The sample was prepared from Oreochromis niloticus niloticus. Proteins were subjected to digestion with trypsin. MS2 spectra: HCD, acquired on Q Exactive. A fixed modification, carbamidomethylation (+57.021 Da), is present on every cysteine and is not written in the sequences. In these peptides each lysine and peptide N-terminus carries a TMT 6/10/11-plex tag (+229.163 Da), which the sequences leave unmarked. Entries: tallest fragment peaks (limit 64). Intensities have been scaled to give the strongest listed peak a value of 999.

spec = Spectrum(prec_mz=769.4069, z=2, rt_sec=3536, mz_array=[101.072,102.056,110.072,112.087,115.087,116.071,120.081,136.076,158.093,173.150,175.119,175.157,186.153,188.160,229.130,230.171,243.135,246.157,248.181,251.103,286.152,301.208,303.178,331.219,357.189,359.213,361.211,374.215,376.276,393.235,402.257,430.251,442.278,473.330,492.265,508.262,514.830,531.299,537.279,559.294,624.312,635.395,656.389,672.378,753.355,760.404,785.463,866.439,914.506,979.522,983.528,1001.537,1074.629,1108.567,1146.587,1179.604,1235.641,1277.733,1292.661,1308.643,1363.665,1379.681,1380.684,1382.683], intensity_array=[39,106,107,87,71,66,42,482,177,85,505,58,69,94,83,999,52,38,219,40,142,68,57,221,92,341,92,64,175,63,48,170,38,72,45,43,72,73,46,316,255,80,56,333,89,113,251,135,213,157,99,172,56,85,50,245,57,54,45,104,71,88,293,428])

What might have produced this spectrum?
#1 EAELLESYAGAR (prob. 99%)

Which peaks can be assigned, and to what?
102.056: imm E | 112.087: imm R-NH3 | 136.076: imm Y | 158.093: y(1)-NH3 | 175.119: y(1) | 229.130: y(2)-NH3 | 230.171: cleaved tag | 243.135: internal EL | 246.157: y(2) | 251.103: internal SY | 286.152: y(3)-NH3 | 303.178: y(3) | 331.219: a(1) | 357.189: y(4)-NH3 | 359.213: b(1) | 374.215: y(4) | 402.257: a(2) | 430.251: b(2) | 531.299: a(3) | 537.279: y(5) | 559.294: b(3) | 624.312: y(6) | 672.378: b(4) | 753.355: y(7) | 760.404: precursor-H2O++ | 785.463: b(5) | 866.439: y(8) | 914.506: b(6) | 979.522: y(9) | 983.528: b(7)-H2O | 1001.537: b(7) | 1108.567: y(10) | 1146.587: b(8)-H2O | 1179.604: y(11) | 1235.641: b(9) | 1292.661: b(10)

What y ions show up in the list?
y1, y2, y3, y4, y5, y6, y7, y8, y9, y10 and y11.

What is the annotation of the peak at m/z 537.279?
The peak at m/z 537.279 is assigned to y(5), which represents the last 5 residues (YAGAR), charge 1+.

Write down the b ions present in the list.
b1, b2, b3, b4, b5, b6, b7, b9 and b10.